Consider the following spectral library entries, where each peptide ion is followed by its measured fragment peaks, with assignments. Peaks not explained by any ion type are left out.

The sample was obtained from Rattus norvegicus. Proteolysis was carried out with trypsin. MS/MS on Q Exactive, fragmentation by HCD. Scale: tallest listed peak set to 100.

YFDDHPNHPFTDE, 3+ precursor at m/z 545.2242
148.06 45 y1
245.08 11 y2-H2O
263.09 29 y2
283.14 100 a2
311.14 7 b2
328.16 11 int(PFT-H2O)
346.17 16 int(PFT)
349.16 23 int(HPN)
364.13 16 y3
368.12 28 int(DDH)
461.20 29 int(PFTD)
515.19 21 int(FDDH)
590.24 16 y5-H2O
604.75 7 y10^2
608.25 42 y5
662.26 11 y11^2
735.79 9 y12^2
956.41 35 y8
Reliability: 99%

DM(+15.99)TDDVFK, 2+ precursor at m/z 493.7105
147.11 100 y1
199.07 31 b2-CH4SO
263.07 28 b2
294.18 54 y2
314.10 12 int(TDD-H2O)
332.11 12 int(TDD)
393.25 19 y3
508.27 20 y4
623.30 23 y5
724.35 51 y6
Reliability: 99%